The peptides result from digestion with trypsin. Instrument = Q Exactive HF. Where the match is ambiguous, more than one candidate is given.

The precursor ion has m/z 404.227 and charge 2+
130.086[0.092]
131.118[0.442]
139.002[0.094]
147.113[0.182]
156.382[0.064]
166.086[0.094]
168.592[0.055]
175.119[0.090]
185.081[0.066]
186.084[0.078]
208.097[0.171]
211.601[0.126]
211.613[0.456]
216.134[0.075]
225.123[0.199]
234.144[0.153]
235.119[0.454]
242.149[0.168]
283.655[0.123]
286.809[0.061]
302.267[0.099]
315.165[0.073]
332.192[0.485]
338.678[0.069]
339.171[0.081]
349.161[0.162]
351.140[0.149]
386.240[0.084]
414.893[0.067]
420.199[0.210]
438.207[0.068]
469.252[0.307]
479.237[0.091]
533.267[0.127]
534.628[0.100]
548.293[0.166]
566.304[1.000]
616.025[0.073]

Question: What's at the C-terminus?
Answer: K (lysine).

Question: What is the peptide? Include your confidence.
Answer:
1) IQPHNAK (95%)

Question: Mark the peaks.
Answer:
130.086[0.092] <y1-NH3>
131.118[0.442] <n/a>
139.002[0.094] <n/a>
147.113[0.182] <y1>
156.382[0.064] <n/a>
166.086[0.094] <n/a>
168.592[0.055] <n/a>
175.119[0.090] <n/a>
185.081[0.066] <n/a>
186.084[0.078] <n/a>
208.097[0.171] <n/a>
211.601[0.126] <n/a>
211.613[0.456] <n/a>
216.134[0.075] <n/a>
225.123[0.199] <b2-NH3>
234.144[0.153] <n/a>
235.119[0.454] <PH internal>
242.149[0.168] <b2>
283.655[0.123] <y5++>
286.809[0.061] <n/a>
302.267[0.099] <n/a>
315.165[0.073] <y3-NH3>
332.192[0.485] <y3>
338.678[0.069] <n/a>
339.171[0.081] <y6-NH3++>
349.161[0.162] <PHN internal>
351.140[0.149] <n/a>
386.240[0.084] <n/a>
414.893[0.067] <n/a>
420.199[0.210] <PHNA internal>
438.207[0.068] <n/a>
469.252[0.307] <y4>
479.237[0.091] <n/a>
533.267[0.127] <n/a>
534.628[0.100] <n/a>
548.293[0.166] <n/a>
566.304[1.000] <y5>
616.025[0.073] <n/a>

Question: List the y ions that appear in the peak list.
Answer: y1, y3, y4 and y5.